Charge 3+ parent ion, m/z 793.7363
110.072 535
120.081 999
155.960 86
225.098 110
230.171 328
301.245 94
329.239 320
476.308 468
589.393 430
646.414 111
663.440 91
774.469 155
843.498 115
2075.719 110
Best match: (tmt)-VFLGQSIDNLHSHFQNFF
Estimated probability: 0.90
Precursor mass error: -5.9 ppm
Bond coverage: 5 of 17
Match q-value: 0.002
From protein: Apolipoprotein A-Ib (apoa1b, A0A0R4IKF0)
Annotated peaks: 120.081 = Imm-F, 110.072 = Imm-H, 476.308 = b2+, 589.393 = b3+, 230.171 = intact tag, 329.239 = b1+, 774.469 = b5+, 843.498 = b6-H2O+, 646.414 = b4+, 225.098 = internal HS, 301.245 = a1+

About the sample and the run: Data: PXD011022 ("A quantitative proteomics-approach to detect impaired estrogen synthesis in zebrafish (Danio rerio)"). This one is from Danio rerio. The sample: material: liver; time: 21 days exposure. Cleavage enzyme: trypsin. Measurements were performed with Q Exactive as the instrument.